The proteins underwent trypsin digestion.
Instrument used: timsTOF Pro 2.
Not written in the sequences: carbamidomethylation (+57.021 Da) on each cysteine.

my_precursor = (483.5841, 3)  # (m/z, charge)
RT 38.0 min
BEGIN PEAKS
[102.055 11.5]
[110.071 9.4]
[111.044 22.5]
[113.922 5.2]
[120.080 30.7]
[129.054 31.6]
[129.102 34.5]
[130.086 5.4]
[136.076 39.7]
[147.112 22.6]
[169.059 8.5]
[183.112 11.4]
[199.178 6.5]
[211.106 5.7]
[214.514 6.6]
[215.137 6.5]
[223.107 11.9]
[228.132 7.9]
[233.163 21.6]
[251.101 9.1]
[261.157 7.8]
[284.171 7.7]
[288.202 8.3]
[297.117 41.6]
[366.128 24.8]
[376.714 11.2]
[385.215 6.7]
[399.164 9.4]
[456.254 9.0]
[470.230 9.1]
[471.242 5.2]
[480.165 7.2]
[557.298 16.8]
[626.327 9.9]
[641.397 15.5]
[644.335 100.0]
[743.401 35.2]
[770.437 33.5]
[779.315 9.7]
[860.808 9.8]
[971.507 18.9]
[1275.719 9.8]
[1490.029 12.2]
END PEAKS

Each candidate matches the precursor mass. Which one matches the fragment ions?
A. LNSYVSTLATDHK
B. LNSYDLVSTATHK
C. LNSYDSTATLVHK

Candidate B.

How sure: confident
Assignments: 110.071 [imm. H]; 129.102 [y1-H2O]; 130.086 [y1-NH3]; 136.076 [imm. Y]; 147.112 [y1]; 211.106 [b2-NH3]; 223.107 [int(SY-CO)]; 228.132 [b2]; 251.101 [int(SY)]; 284.171 [y2]; 366.128 [int(SYD)]; 385.215 [y3]; 456.254 [y4]; 557.298 [y5]; 626.327 [y6-H2O]; 644.335 [y6]; 743.401 [y7]; 971.507 [y9]